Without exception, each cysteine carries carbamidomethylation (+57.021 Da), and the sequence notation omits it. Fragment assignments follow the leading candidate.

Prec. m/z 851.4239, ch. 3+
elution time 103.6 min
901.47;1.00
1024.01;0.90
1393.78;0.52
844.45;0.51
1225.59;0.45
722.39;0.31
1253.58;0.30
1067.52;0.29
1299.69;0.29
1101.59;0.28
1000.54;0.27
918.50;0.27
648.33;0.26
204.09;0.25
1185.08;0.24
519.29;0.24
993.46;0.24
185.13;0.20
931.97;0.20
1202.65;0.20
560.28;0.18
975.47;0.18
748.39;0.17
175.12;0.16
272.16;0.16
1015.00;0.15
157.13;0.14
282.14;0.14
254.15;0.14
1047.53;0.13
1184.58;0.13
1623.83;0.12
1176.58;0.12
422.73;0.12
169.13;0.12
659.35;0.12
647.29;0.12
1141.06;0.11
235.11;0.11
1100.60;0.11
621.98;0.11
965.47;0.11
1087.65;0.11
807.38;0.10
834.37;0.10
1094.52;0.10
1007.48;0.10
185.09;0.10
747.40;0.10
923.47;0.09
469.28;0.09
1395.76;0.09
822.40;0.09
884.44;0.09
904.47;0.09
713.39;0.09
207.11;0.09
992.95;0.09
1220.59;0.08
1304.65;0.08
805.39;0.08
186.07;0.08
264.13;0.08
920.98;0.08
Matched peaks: no ion series assigned
Suggested sequence: unidentified

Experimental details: Organism(s): Homo sapiens. Sample details: strain: OSU-CLL; material: cells; treatment: alkyne-tagged analog 19; time: 2 h; extract: click-chemistry biotin azide streptavidin pull-down, tryptic digest. Digested with trypsin. Acquisition details: instrument Orbitrap Fusion Lumos, fragmentation HCD.